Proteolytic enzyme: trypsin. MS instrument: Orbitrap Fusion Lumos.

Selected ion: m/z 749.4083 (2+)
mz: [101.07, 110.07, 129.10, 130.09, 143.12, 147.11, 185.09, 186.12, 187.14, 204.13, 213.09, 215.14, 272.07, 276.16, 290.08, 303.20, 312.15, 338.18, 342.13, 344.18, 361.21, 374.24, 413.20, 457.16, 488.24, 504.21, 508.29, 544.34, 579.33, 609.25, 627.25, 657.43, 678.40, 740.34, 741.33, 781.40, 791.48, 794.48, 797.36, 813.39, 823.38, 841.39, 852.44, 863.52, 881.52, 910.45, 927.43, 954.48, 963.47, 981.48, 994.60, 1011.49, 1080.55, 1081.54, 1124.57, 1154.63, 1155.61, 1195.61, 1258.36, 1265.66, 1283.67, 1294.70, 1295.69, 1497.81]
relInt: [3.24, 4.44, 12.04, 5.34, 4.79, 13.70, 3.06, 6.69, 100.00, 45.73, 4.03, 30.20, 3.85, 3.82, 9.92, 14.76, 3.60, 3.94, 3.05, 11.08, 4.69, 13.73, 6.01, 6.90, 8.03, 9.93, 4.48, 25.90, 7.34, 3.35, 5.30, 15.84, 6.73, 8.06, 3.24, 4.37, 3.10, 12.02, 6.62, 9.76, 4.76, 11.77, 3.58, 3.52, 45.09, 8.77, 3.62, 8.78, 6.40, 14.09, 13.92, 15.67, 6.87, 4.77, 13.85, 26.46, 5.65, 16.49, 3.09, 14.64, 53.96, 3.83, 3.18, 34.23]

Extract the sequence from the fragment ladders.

The precursor m/z of 749.4083 at charge 2+ translates to a neutral mass of 1496.802 Da.

From the C-terminus, the y series, with water plus one proton (19.018) as its origin:
y1 147.11: +128.09 = K
y2 204.13: +57.02 = G
y3 303.20: +99.07 = V
y4 374.24: +71.04 = A
y6 544.34: +170.10 = a gap that may be A + V, or G + L/I (this step gives no order)
y7 657.43: +113.09 = L/I
y8 794.48: +137.05 = H
y9 881.52: +87.04 = S
y10 994.60: +113.08 = L/I
y11 1154.63: +160.03 = C(+57.02)
y12 1283.67: +129.04 = E
How far from the last y ion to MH+? 214.14 = a gap that may be L/I + T (this step gives no order)

b ions: N-terminus first, starting mass one proton (1.007):
b2 215.14: +214.13 = a gap that may be L/I + T (this step gives no order)
b3 344.18: +129.04 = E
b4 504.21: +160.03 = C(+57.02)
b ion 841.39: +337.18 = an unread stretch
b ion 954.48: +113.09 = L/I
b ion 1011.49: +57.01 = G
b ion 1124.57: +113.08 = L/I
b ion 1195.61: +71.04 = A
Difference between MH+ less water and the last b ion: 284.19 = a gap that may be K + R (this step gives no order)

Putting the steps together: (214.13 Da)EC(+57.02)LSHLGLAVGK. This is not a full sequence. L stands for leucine or isoleucine, which have the same mass.

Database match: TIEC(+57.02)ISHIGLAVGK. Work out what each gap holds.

- TI: calculated 214.132, observed 214.13
The whole peptide comes to 1496.802 Da, against 1496.802 measured.

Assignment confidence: very high, 99%
Assigned peaks:
187.14: a2
1283.67: y12
204.13: y2
881.52: y9
1497.81: precursor
215.14: b2
1154.63: y11
544.34: y6
1195.61: b11
657.43: y7
1011.49: b9
303.20: y3
1265.66: y12-18
994.60: y10
1124.57: b10
374.24: y4
147.11: y1
129.10: y1-18
794.48: y8
841.39: b7
344.18: b3
504.21: b4
290.08: internal EC(+57.02)
813.39: a7
954.48: b8
186.12: y2-18
130.09: y1-17
823.38: b7-18
110.07: imm H
338.18: internal ISH
272.07: internal EC(+57.02)-18